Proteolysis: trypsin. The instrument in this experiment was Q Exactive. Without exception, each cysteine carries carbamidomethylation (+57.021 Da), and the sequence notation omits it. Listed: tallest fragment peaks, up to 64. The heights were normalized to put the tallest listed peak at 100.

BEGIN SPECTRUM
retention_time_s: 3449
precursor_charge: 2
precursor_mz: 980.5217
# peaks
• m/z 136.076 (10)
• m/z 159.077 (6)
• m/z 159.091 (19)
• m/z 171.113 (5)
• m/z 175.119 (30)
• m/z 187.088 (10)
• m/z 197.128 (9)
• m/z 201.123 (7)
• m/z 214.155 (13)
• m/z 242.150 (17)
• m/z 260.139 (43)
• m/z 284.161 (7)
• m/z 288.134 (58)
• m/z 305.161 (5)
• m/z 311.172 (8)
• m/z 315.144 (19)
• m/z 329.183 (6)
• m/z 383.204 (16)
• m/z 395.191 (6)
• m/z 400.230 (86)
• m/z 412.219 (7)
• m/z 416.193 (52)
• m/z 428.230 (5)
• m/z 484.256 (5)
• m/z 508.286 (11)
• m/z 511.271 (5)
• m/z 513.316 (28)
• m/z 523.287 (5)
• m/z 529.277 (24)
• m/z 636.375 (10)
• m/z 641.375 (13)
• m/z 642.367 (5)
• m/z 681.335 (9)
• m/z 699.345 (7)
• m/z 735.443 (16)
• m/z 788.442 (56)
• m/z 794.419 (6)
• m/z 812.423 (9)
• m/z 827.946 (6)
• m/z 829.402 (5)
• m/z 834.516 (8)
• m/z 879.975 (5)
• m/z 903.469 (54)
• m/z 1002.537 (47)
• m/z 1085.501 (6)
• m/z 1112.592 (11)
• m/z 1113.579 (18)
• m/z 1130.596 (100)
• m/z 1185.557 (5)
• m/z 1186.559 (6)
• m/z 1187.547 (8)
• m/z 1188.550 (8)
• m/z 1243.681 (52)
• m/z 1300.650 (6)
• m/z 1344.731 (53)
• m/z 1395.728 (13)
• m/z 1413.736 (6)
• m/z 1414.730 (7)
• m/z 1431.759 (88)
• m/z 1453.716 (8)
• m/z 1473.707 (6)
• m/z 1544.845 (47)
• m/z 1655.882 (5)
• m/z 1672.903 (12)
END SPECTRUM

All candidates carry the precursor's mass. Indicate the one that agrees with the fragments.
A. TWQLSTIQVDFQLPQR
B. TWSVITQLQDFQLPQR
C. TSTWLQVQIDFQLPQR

Answer: A

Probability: 0.99
Assigned peaks:
* 175.119 = y1
* 400.230 = y3
* 513.316 = y4
* 641.375 = y5
* 788.442 = y6
* 903.469 = y7
* 1002.537 = y8
* 1130.596 = y9
* 1243.681 = y10
* 1344.731 = y11
* 1431.759 = y12
* 1544.845 = y13
* 1672.903 = y14
* 288.134 = b2
* 416.193 = b3
* 529.277 = b4
* 383.204 = y3-NH3
* 1112.592 = y9-H2O
* 1113.579 = y9-NH3
* 1414.730 = y12-NH3
* 1655.882 = y14-NH3
* 827.946 = y14-H2O++
* 511.271 = b4-H2O
* 699.345 = b6-H2O
* 812.423 = b7-H2O
* 260.139 = a2
* 201.123 = LS internal
* 214.155 = QL-CO internal
* 242.150 = QL internal
* 311.172 = QLS-H2O internal
* 315.144 = WQ internal
* 329.183 = QLS internal
* 428.230 = WQL internal
* 159.091 = W immonium